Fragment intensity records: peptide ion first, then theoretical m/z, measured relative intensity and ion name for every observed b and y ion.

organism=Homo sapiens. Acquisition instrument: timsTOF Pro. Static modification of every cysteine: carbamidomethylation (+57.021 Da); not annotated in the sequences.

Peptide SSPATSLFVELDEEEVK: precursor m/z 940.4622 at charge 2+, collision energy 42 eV
(343.161,100) [b4]
(375.224,64) [y3]
(531.241,7) [b6]
(644.325,70) [b7]
(748.336,79) [y6]
(791.393,73) [b8]
(861.420,64) [y7]
(990.463,54) [y8]
(1019.504,22) [b10]
(1089.531,79) [y9]
(1236.599,49) [y10]
(1247.615,16) [b12]
(1349.683,48) [y11]

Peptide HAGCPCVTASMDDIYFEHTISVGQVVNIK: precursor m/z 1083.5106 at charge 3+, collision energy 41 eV
(374.240,80) [y3]
(426.155,70) [b4]
(473.308,55) [y4]
(572.377,75) [y5]
(644.249,61) [b12++]
(782.307,75) [b7]
(867.465,12) [y15++]
(924.007,64) [y16++]
(943.557,65) [y9]
(1041.424,100) [b10]
(1096.945,42) [b19++]
(1339.078,87) [b24++]
(1402.518,36) [b13]
(1412.188,31) [y25++]
(1423.790,75) [y13]

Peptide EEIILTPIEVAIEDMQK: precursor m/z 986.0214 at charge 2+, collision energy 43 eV
(372.177,100) [b3]
(485.261,56) [b4]
(598.345,90) [b5]
(699.392,37) [b6]
(763.365,43) [y6]
(1175.598,52) [y10]
(1272.650,52) [y11]
(1373.698,40) [y12]

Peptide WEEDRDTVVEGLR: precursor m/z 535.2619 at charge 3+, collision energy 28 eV
(345.224,63) [y3]
(516.225,35) [b8++]
(522.793,69) [y9++]
(573.336,37) [y5]
(644.828,83) [y11++]
(672.404,32) [y6]
(709.350,100) [y12++]
(773.452,50) [y7]
(888.479,27) [y8]
(932.374,27) [b7]
(1031.443,87) [b8]

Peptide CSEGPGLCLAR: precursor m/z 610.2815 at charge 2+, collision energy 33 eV
(246.156,97) [y2]
(519.271,94) [y4]
(588.208,53) [b6]
(632.355,33) [y5]
(689.376,100) [y6]
(786.429,68) [y7]
(843.451,42) [y8]
(861.323,12) [b8]
(972.493,66) [y9]
(1059.525,42) [y10]

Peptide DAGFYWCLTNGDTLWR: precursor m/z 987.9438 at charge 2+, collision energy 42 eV
(361.198,47) [y2]
(391.161,72) [b4]
(474.282,75) [y3]
(554.225,61) [b5]
(575.330,73) [y4]
(740.304,62) [b6]
(747.378,40) [y6]
(861.421,35) [y7]
(900.334,50) [b7]
(962.469,100) [y8]
(1013.419,51) [b8]
(1075.553,65) [y9]
(1235.584,37) [y10]

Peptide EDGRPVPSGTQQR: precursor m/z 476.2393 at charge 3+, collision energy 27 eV
(419.706,76) [b8++]
(431.236,51) [y3]
(448.217,100) [b9++]
(458.199,35) [b4]
(532.284,50) [y4]
(589.305,67) [y5]
(591.821,33) [y11++]
(649.334,49) [y12++]
(654.321,41) [b6]
(676.337,45) [y6]
(773.390,48) [y7]
(838.405,37) [b8]
(872.458,59) [y8]
(895.427,55) [b9]
(969.511,35) [y9]

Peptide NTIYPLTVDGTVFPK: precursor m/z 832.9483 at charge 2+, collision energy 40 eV
(216.098,73) [b2]
(329.182,71) [b3]
(490.302,100) [y4]
(492.245,51) [b4]
(589.298,75) [b5]
(648.372,74) [y6]
(763.398,30) [y7]
(803.430,67) [b7]
(862.467,68) [y8]
(902.498,85) [b8]
(963.515,77) [y9]
(1076.599,50) [y10]
(1173.651,60) [y11]
(1336.715,55) [y12]
(1449.799,37) [y13]